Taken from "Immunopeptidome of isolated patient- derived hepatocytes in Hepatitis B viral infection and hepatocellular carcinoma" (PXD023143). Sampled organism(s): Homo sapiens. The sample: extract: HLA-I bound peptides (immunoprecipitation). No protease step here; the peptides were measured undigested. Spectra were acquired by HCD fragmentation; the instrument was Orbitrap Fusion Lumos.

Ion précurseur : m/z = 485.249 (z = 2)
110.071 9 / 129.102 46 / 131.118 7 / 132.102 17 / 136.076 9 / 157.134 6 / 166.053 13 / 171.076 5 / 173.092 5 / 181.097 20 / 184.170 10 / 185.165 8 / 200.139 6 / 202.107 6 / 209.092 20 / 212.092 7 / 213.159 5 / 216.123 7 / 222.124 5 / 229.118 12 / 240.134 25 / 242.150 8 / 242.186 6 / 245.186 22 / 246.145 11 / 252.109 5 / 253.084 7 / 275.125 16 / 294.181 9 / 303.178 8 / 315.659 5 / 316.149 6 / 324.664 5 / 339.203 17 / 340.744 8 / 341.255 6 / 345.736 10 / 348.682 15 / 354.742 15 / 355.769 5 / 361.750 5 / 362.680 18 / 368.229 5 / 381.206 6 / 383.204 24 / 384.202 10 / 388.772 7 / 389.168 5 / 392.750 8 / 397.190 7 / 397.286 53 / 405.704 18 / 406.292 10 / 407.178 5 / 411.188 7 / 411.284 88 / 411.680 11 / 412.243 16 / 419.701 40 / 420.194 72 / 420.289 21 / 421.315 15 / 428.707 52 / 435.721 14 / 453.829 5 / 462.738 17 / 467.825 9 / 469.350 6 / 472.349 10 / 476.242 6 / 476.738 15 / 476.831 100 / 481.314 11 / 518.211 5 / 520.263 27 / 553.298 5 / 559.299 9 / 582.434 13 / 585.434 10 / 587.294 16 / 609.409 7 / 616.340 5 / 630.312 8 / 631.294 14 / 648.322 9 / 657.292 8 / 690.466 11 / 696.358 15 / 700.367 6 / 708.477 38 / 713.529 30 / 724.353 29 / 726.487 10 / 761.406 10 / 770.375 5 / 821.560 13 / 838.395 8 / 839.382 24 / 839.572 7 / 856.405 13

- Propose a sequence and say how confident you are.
  (-17.03)-QPLQHHNL
How sure: 99%

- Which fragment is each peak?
  immonium H (110.071) | y1 (132.102) | a2 (181.097) | b2 (209.092) | y2-NH3 (229.118) | y2 (246.145) | a3 (294.181) | y5-NH3++ (316.149) | y5++ (324.664) | internal PLQ (339.203) | b6++ (362.680) | y6++ (381.206) | y3 (383.204) | internal HHN (389.168) | b7-NH3++ (411.188) | b7++ (419.701) | precursor-H2O++ (476.242) | precursor-NH3++ (476.738) | y4 (520.263) | a5 (559.299) | b5 (587.294) | y5-NH3 (631.294) | y5 (648.322) | a6 (696.358) | b6 (724.353) | y6 (761.406) | b7 (838.395)